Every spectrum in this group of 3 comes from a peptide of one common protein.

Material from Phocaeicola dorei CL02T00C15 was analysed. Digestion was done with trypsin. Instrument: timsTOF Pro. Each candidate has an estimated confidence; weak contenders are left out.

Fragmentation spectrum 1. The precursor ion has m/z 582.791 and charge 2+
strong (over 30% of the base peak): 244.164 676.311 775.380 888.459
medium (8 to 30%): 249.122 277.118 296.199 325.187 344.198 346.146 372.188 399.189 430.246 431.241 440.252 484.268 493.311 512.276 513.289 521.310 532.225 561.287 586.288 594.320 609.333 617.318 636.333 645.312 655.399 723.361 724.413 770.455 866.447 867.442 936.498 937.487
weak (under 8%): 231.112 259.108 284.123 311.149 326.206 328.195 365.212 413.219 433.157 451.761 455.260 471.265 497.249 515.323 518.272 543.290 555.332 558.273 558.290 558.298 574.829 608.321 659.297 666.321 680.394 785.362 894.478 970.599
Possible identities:
- EFIVDMWPK (confidence 99%)
Ion assignments: {"244.164": "y2", "430.246": "y3", "561.287": "y4", "676.311": "y5", "775.380": "y6", "888.459": "y7", "518.272": "y8 2+", "277.118": "b2", "413.219": "y3-NH3", "659.297": "y5-NH3", "259.108": "b2-H2O", "372.188": "b3-H2O", "471.265": "b4-H2O", "586.288": "b5-H2O", "249.122": "a2", "433.157": "internal DMW", "532.225": "internal VDMW"}

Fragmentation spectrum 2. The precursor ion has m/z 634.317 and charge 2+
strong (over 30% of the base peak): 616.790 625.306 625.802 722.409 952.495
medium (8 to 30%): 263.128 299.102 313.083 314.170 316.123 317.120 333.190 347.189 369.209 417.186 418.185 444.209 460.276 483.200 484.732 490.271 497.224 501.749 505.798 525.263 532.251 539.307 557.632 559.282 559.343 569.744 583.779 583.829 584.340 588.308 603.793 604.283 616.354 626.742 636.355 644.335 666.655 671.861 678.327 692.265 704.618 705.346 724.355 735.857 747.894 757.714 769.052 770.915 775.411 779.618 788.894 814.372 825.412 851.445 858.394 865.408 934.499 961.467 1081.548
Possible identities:
- WETEYVLAEK (confidence 99%)
Ion assignments: {"347.189": "y3", "460.276": "y4", "559.343": "y5", "722.409": "y6", "851.445": "y7", "952.495": "y8", "1081.548": "y9", "316.123": "b2", "934.499": "y8-H2O", "625.306": "prec-H2O 2+", "625.802": "prec-NH3 2+", "314.170": "internal LAE"}

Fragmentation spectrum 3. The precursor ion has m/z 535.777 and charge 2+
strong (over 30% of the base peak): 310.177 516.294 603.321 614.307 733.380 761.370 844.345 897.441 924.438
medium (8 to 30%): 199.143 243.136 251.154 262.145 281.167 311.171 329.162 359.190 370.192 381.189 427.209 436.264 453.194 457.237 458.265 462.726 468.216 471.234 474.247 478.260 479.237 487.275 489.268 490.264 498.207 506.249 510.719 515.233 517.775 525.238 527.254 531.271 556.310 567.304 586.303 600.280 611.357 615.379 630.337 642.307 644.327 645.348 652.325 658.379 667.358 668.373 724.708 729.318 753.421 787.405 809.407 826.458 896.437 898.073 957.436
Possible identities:
- DRGWVFYK (confidence 99%)
Ion assignments: {"310.177": "y2", "457.237": "y3", "556.310": "y4", "478.260": "y7 2+", "329.162": "b3", "515.233": "b4", "614.307": "b5", "761.370": "b6", "381.189": "b6 2+", "924.438": "b7", "462.726": "b7 2+", "498.207": "b4-NH3", "733.380": "a6", "896.437": "a7", "527.254": "prec-NH3 2+"}

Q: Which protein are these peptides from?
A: Lipoprotein (E1J06_13170, A0AAX2R576).

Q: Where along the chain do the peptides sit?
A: DRGWVFYK (332-339), WETEYVLAEK (432-441), EFIVDMWPK (447-455).

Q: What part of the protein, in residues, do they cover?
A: They cover 27 of 455 residues (6%).